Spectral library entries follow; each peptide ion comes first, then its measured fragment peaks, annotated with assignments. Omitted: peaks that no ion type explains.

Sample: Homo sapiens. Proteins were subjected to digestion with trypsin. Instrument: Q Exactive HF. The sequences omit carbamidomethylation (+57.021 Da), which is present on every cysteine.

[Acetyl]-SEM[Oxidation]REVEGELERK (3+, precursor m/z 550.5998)
129.103/52 y1-H2O+
147.113/14 y1+
159.078/10 EG-CO internal
187.072/12 EG internal
231.099/27 a2+
241.083/29 b2-H2O+
273.175/19 y4++
303.215/17 y2+
328.690/13 y5-H2O++
337.135/30 b5-H2O++
366.208/26 y6++
421.723/15 y7-H2O++
432.259/31 y3+
433.188/11 EM[Oxidation]R internal
544.600/11 precursor-H2O+++
545.346/56 y4+
627.274/12 b5-CH4SO+
664.356/44 y11-CH4SO++
673.263/22 b5-H2O+
674.389/23 y5+
687.351/11 y11-H2O++
691.274/30 b5+
696.355/33 y11++
726.342/13 b6-CH4SO+
728.880/13 y12-CH4SO++
731.408/100 y6+
760.876/12 y12++
762.348/11 a6+
772.332/17 b6-H2O+
790.342/24 b6+
842.441/20 y7-H2O+
860.451/59 y7+
976.412/10 b8+
Confidence in the match: 90%